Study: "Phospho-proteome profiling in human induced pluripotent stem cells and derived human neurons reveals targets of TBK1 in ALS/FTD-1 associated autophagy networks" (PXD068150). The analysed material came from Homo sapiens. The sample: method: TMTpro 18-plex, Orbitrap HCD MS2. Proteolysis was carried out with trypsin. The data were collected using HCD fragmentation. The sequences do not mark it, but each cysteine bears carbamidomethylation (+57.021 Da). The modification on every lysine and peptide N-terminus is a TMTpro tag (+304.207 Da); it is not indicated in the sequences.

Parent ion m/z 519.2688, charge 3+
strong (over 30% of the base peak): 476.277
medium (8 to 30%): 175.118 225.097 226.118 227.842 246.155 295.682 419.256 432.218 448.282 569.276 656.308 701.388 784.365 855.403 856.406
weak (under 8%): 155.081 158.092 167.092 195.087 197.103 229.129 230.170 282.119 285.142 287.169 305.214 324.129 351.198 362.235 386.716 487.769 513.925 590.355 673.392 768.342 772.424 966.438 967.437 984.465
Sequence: GGGPQAQSHGEAR
P(correct): 99%
Modified residues: only the fixed ones | Formula: C57[13C]7H103N21[15N]2O22 | Calculated monoisotopic mass: 1554.7824 Da | Precursor error: +1.4 ppm | Explained intensity: 84% | Organism: Homo sapiens | Precursor neutral mass: 1554.785 Da | Residues whose order the peaks leave open: P4-Q5, G10-E11
What each peak is:
* 155.081 = int. GP
* 158.092 = y1-NH3
* 167.092 = int. HG-CO
* 175.118 = y1
* 195.087 = int. HG
* 197.103 = int. SH-CO
* 225.097 = int. SH
* 226.118 = int. PQ
* 229.129 = y2-NH3
* 246.155 = y2
* 282.119 = int. SHG
* 285.142 = y5++
* 305.214 = whole tag
* 324.129 = int. HGE
* 362.235 = b1
* 419.256 = b2
* 432.218 = y4
* 448.282 = a3
* 476.277 = b3
* 569.276 = y5
* 656.308 = y6
* 673.392 = a5
* 701.388 = b5
* 772.424 = b6
* 784.365 = y7
* 855.403 = y8
* 856.406 = y8 iso1
* 966.438 = y9-NH3
* 967.437 = y9-NH3 iso1